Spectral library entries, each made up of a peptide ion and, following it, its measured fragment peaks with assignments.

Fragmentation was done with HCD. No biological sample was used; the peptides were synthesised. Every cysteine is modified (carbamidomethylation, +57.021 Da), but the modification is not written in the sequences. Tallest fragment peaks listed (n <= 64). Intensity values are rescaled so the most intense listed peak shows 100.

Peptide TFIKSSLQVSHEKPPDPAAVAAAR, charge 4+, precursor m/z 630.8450
110.071/12.1[imm(H)] 120.081/13.8[imm(F)] 129.102/36.7 136.076/6.1
141.102/6.5[internal-PA-CO] 143.118/4.4 169.097/8.6[internal-PA] 175.119/10.7[y(1)]
221.128/70.4[a(2)] 225.099/6.5[internal-SH] 240.134/10.3[internal-PAA] 242.186/6.5[internal-IK]
249.123/40.1[b(2)] 267.109/5.3[internal-HE] 310.140/29.9[internal-PPD] 317.193/7.9[y(3)]
354.139/5.2[internal-SHE] 362.206/5.0[b(3)] 363.716/19.0[y(8) 2+] 388.230/31.7[y(4)]
395.203/4.3[internal-HEK] 438.233/4.5[internal-KPPD] 482.234/5.0[internal-SHEK] 487.299/26.9[y(5)]
518.283/30.0[y(11) 2+] 528.292/4.4[b(14) 3+] 558.337/47.2[y(6)] 567.274/4.2
581.308/4.9 582.329/5.4[y(12) 2+] 593.313/4.3 598.983/22.0[b(16) 3+]
599.319/27.2[b(16) 3+ M+1] 646.357/4.2[b(6)-H2O] 653.324/9.9 655.015/6.2[b(18) 3+]
657.400/3.9 664.359/3.6[b(6)] 677.697/5.4[y(20) 3+] 678.022/7.1
678.366/5.2 717.374/11.9 720.393/7.6[y(21) 3+] 726.426/100.0[y(8)]
743.416/4.0[b(13) 2+] 758.080/4.7[y(22) 3+] 758.900/5.2[y(15) 2+] 759.404/5.8[y(15) 2+ M+1]
773.916/9.8 777.456/5.1[b(7)] 791.368/5.8 792.401/3.7
808.427/5.5[y(16) 2+] 833.436/3.7 841.453/3.9[y(9)] 868.425/3.7
890.447/3.6 897.968/4.6[b(16) 2+] 898.480/6.3 905.510/6.0[b(8)]
938.507/7.0[y(10)] 996.508/8.2 1035.557/20.3[y(11)] 1124.607/5.3
Est. probability: 0.99

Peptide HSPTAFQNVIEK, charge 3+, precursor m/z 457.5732
110.071/11.3[imm(H)] 120.081/100.0[imm(F)] 129.102/6.8[y(1)-H2O] 130.086/6.9[y(1)-NH3]
136.076/8.2 147.113/16.3[y(1)] 175.119/8.5 191.118/10.0
199.180/6.8 202.082/16.0 221.114/6.5 225.098/22.6[b(2)]
258.145/9.4[y(2)-H2O] 276.160/9.9[y(2)] 277.655/5.1 304.163/5.3
322.178/7.9 342.175/5.3[internal-QNV] 372.225/8.6 389.241/22.2[y(3)]
398.737/4.8 405.188/11.3[b(4)-H2O] 415.710/4.9 418.233/14.3
423.199/10.5[b(4)] 428.225/6.1 438.261/9.5 439.243/5.2[y(7) 2+]
441.225/16.5 442.217/6.9 443.729/9.4 447.263/13.3
466.240/7.3[a(5)] 476.225/30.3[b(5)-H2O] 486.785/6.1 488.308/9.2[y(4)]
494.235/67.4[b(5)] 495.790/11.0 504.795/15.1 541.310/18.0
554.305/11.6 558.293/4.1 568.322/5.9 572.260/5.6
572.770/5.8 573.270/10.4 575.343/5.5 585.323/4.6[y(5)-NH3]
602.350/35.6[y(5)] 604.346/7.3 613.311/4.9[a(6)] 623.297/7.1[b(6)-H2O]
636.321/4.7 641.300/13.5[b(6)] 643.343/5.8 683.348/9.7
688.376/8.7 713.384/23.7[y(6)-NH3] 730.410/26.4[y(6)] 769.365/4.4[b(7)]
814.483/6.5 817.420/11.5 877.480/5.8[y(7)] 883.412/5.8[b(8)]
Est. probability: 0.99

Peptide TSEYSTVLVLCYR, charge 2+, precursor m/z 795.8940
102.055/34.7[imm(E)] 110.071/35.9 116.070/10.9 120.081/35.1
129.102/29.2 130.085/16.6 136.076/76.1[imm(Y)] 143.081/15.1
147.112/18.8 158.091/10.6[y(1)-NH3] 161.092/34.8[a(2)] 169.132/14.1
171.076/64.5[b(2)-H2O] 173.128/16.6[internal-TV-CO] 175.119/77.8[y(1)] 181.060/11.4
183.149/57.6 185.127/10.7 189.087/40.1[b(2)] 197.127/13.4
199.071/29.5[internal-SE-H2O] 199.180/11.7 201.086/11.6 201.122/22.0[internal-TV]
211.144/29.9 213.158/17.7[internal-VL] 215.138/16.8 217.082/32.0[internal-SE]
225.099/12.2 227.102/11.6 235.106/11.6 241.080/10.7
243.133/14.1 247.108/27.5 258.143/22.1 265.116/20.7
270.143/20.9[internal-STV-H2O] 276.154/16.8 288.154/14.3[internal-STV] 296.105/12.3
300.119/68.0[b(3)-H2O] 314.206/12.9[internal-TVL] 318.129/17.7[b(3)] 321.153/11.8[y(2)-NH3]
332.108/11.7 334.138/21.6 338.181/18.2[y(2)] 362.133/14.7
390.174/10.9 454.229/10.4 476.269/11.2 481.189/34.7[b(4)]
498.215/24.5[y(3)] 547.306/11.1 594.266/27.2[y(4)-NH3] 611.295/45.6[y(4)]
710.366/49.0[y(5)] 823.449/100.0[y(6)] 922.516/46.0[y(7)] 1023.561/41.4[y(8)]
1074.575/10.6 1110.596/72.8[y(9)] 1273.666/34.4[y(10)] 1402.699/18.9[y(11)]
Est. probability: 0.99

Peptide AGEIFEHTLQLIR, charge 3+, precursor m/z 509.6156
110.071/56.8[imm(H)] 120.081/43.3[imm(F)] 129.066/42.0[b(2)] 130.050/4.7
141.066/6.5 158.093/4.9[y(1)-NH3] 159.076/9.5[internal-GE-CO] 175.119/41.2[y(1)]
187.071/28.1[internal-GE] 197.129/20.7[internal-TL-H2O] 215.139/24.3[internal-TL] 221.103/12.2[internal-HT-H2O]
230.113/6.7[a(3)] 233.165/17.2[internal-IF-CO] 239.114/15.8[internal-HT] 242.150/4.4[internal-LQ]
243.135/6.7[internal-EI] 249.098/12.3[internal-EH-H2O] 249.124/13.7[internal-FE-CO] 258.108/32.6[b(3)]
261.160/8.2[internal-IF] 267.109/19.0[internal-EH] 271.177/7.8[y(2)-NH3] 277.119/8.8[internal-FE]
288.203/14.4[y(2)] 300.155/13.8[internal-GEI] 343.198/7.4[internal-TLQ] 350.146/8.8[internal-EHT-H2O]
368.156/4.4[internal-EHT] 384.260/4.4[y(3)-NH3] 396.165/6.4[internal-FEH-H2O] 401.287/22.3[y(3)]
414.177/14.8[internal-FEH] 431.767/53.6[y(7)-H2O 2+] 440.772/42.3[y(7) 2+] 456.283/4.0[internal-TLQL]
480.257/4.4[internal-HTLQ] 487.284/11.2 496.288/14.4[y(8)-H2O 2+] 497.214/4.2
505.292/5.9[y(8) 2+] 512.321/8.4[y(4)-NH3] 515.226/5.2[internal-FEHT] 529.346/39.9[y(4)]
561.314/5.1 569.822/10.7[y(9)-H2O 2+] 578.827/20.3[y(9) 2+] 610.297/5.4
628.305/5.5 635.371/5.3[y(10) 2+] 635.869/5.5[y(10) 2+ M+1] 642.430/54.2[y(5)]
699.450/4.6 725.467/7.5[y(6)-H2O] 726.463/7.6 728.903/4.1
729.391/3.9 743.477/100.0[y(6)] 753.462/11.5 862.528/9.0[y(7)-H2O]
880.536/60.9[y(7)] 991.568/7.5[y(8)-H2O] 1009.579/31.8[y(8)] 1156.647/21.0[y(9)]
Est. probability: 0.99